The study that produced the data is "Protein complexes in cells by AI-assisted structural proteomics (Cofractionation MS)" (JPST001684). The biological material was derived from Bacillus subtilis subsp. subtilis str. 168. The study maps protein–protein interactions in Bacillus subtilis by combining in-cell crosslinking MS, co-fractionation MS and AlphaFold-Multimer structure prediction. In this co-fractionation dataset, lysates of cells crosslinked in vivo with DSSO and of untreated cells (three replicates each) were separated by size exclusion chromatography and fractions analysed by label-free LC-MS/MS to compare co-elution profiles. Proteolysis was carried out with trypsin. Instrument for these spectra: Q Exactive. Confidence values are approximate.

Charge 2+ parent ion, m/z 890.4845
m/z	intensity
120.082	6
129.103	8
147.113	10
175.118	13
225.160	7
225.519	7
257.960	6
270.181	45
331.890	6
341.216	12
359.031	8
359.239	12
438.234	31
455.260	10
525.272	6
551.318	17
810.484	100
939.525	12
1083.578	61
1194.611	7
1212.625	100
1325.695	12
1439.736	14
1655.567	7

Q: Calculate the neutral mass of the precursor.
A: Applying (m/z − 1.00728) × 2 yields 1778.954 Da.

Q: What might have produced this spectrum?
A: GVLANIEGSEPGPTVALR
Conf.: firm

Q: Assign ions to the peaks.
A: 129.103 (a(2)), 175.118 (y(1)), 270.181 (b(3)), 341.216 (b(4)), 359.239 (y(3)), 438.234 (b(5)-NH3), 455.260 (b(5)), 551.318 (b(6)-NH3), 810.484 (y(8)), 939.525 (y(9)), 1083.578 (y(11)), 1194.611 (y(12)-H2O), 1212.625 (y(12)), 1325.695 (y(13)), 1439.736 (y(14))

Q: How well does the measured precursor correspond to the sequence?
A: Using the theoretical m/z of 890.4836, one obtains an error of +1.0 ppm.